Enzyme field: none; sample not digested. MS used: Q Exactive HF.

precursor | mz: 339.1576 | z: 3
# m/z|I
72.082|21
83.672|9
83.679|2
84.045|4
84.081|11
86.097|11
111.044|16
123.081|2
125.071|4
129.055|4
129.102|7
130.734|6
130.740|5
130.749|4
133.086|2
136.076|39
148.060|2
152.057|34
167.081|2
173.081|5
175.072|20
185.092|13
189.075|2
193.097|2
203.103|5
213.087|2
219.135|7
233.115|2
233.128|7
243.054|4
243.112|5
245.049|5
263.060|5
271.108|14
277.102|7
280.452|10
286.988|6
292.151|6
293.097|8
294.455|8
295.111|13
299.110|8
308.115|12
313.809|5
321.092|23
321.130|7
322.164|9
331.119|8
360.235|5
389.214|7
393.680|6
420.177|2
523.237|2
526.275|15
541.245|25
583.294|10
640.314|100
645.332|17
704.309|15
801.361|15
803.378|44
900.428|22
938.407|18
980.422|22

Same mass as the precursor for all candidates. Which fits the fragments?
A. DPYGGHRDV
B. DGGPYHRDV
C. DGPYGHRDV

Candidate A: DPYGGHRDV. Ion matches (b and y): 9 for A, 4 for B and 6 for C.

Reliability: 99%
Interpreted peaks: y6 = 640.314 | y7 = 803.378 | imm Y = 136.076 | y8 = 900.428 | imm V = 72.082 | y4 = 526.275 | a2 = 185.092 | y5 = 583.294 | y3 = 389.214 | y5 2+ = 292.151 | y7-NH3 2+ = 393.680 | y2 = 233.115 | b2 = 213.087